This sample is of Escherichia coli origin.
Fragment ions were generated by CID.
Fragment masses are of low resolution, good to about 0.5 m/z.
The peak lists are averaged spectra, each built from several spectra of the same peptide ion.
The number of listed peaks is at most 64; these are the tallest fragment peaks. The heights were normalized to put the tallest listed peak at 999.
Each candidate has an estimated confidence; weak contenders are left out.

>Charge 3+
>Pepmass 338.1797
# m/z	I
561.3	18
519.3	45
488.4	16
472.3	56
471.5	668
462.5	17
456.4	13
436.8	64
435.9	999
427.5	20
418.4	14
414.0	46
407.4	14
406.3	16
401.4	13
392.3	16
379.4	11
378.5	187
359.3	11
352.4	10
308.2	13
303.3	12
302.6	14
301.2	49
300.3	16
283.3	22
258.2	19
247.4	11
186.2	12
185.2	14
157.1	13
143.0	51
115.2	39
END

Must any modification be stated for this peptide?
Yes, it carries carbamidomethylation on C7.

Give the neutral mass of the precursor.
With 1.00728 as the proton mass, (m/z − 1.00728) × 3 = 1011.517 Da.

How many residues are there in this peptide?
It contains 9 residues.

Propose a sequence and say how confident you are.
{"AADVHLC(+57.02)VK": "confident, 99%"}

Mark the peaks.
115.2  a2
143.0  b2
378.5  y6^2
435.9  y7^2
471.5  y8^2
519.3  y4

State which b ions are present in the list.
b2.

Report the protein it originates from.
Arabinose 5-phosphate isomerase KdsD (kdsD, P45395), residues 140 to 148.